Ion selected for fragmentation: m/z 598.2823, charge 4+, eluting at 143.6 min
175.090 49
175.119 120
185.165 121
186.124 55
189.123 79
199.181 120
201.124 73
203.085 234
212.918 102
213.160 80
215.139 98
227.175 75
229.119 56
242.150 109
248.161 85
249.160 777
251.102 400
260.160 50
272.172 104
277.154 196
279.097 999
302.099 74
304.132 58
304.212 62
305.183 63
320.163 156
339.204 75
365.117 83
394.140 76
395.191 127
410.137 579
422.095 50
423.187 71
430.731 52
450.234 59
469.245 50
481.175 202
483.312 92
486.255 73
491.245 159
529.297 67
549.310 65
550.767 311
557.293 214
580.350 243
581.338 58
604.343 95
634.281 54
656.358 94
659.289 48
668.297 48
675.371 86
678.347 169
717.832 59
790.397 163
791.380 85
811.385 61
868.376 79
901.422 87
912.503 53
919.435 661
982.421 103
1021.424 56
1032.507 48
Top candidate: KEDIAVNGEVEGKEEEEQETK [0.90]
PTMs: none
Precursor error: -5.5 ppm
Cleavages seen: 7 of 20
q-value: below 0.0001
From protein: Neurofilament medium polypeptide (NEFM, A0A8I3WVA2)
Protein's organism: Callithrix jacchus
Neutral mass: 2389.100 Da
Stretches of unproven order: K1-I4, N7-E9, E11-K13, E14-E19, T20-K21
Peak assignments: y2 (248.161); b4 (486.255); a5 (529.297); b5 (557.293); b6 (656.358); y11-H2O(2+) (659.289); y11(2+) (668.297); y12(2+) (717.832); y8 (1021.424)
Apparently also in the isolation window: YIEDAIGESAK, charge 2, m/z 598.29; its peaks: b2 (277.154); y3 (305.183); y5 (491.245); y7 (675.371); y8 (790.397); y9 (919.435)

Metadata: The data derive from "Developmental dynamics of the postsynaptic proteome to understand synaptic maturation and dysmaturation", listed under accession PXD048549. Organisms in this study: Callithrix jacchus and Mus musculus. Conditions of this sample: health: normal; time: adult; extract: postsynaptic density fraction. Proteolysis: trypsin. How were the spectra acquired? On Q Exactive HF-X, using HCD.